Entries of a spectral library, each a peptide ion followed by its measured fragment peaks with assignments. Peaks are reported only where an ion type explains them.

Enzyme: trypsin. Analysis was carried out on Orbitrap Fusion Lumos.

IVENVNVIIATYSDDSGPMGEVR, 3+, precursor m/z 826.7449
m/z = 157.135 i = 11 ann = internal IA-CO
m/z = 175.119 i = 37 ann = y1
m/z = 185.129 i = 15 ann = internal IA
m/z = 185.164 i = 53 ann = a2
m/z = 213.159 i = 33 ann = b2
m/z = 214.118 i = 28 ann = internal NV
m/z = 244.094 i = 17 ann = internal EN
m/z = 274.187 i = 27 ann = y2
m/z = 460.250 i = 24 ann = y4
m/z = 669.360 i = 32 ann = b6
m/z = 688.337 i = 59 ann = y6
m/z = 745.363 i = 38 ann = y7
m/z = 768.426 i = 43 ann = b7
m/z = 832.394 i = 100 ann = y8
m/z = 947.420 i = 40 ann = y9
m/z = 1062.447 i = 71 ann = y10
m/z = 1149.481 i = 65 ann = y11
m/z = 1312.537 i = 41 ann = y12
m/z = 1413.590 i = 23 ann = y13
Conf.: 99%